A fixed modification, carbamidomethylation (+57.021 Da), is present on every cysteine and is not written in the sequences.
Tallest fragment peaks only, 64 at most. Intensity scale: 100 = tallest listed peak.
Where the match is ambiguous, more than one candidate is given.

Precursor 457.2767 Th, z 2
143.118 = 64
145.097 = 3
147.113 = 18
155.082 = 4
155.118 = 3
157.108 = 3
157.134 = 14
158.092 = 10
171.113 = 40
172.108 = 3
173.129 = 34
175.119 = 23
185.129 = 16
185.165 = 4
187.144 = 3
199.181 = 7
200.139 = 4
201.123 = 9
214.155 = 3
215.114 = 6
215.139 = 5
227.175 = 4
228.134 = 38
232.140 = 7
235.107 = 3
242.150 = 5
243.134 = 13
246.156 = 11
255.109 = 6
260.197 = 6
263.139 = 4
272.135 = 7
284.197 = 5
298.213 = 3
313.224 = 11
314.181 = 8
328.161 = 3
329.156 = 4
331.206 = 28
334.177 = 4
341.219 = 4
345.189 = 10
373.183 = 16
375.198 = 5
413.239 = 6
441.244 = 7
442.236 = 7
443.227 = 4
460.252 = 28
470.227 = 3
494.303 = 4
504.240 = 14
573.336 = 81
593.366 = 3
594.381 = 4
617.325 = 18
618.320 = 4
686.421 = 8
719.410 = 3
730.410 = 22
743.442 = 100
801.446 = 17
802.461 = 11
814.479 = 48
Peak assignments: 175.119 (y1 +R); 232.140 (y2 +G); 331.206 (y3 +V); 460.252 (y4 +E); 573.336 (y5 +L); 686.421 (y6 +I); 743.442 (y7 +G); 814.479 (y8 +A); 171.113 (b2 +VA); 228.134 (b3 +G); 341.219 (b4 +I); 157.108 (y1-18); 158.092 (y1-17); 215.114 (y2-17); 314.181 (y3-17); 442.236 (y4-18); 443.227 (y4-17); 143.118 (a2); 200.139 (a3); 313.224 (a4); 199.181 (IL-28 internal); 215.139 (LE-28 internal); 227.175 (IL internal); 242.150 (AGI internal); 243.134 (LE internal); 284.197 (GIL internal); 413.239 (GILE internal)
Suggested sequence: VAGILEVGR - confident, 99%
Theoretical neutral mass: 912.5393 Da
Precursor mass error: -0.5 ppm
Share of listed intensity explained: 65%
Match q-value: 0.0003
Protein: protein-glutamine gamma-glutamyltransferase (TGM3, F6YMM5)
Protein's organism: Equus caballus
Neutral mass: 912.539 Da
Likely also present: LALLEEAR, charge 2, m/z 457.77; its peaks: 185.129 (b2); 246.156 (y2); 298.213 (b3); 375.198 (y3); 504.240 (y4); 617.325 (y5); 730.410 (y6); 801.446 (y7)

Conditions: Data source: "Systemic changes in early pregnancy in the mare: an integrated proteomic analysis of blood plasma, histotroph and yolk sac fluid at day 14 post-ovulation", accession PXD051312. organism=Equus caballus. Cleavage enzyme: trypsin. Fragmentation mode: HCD.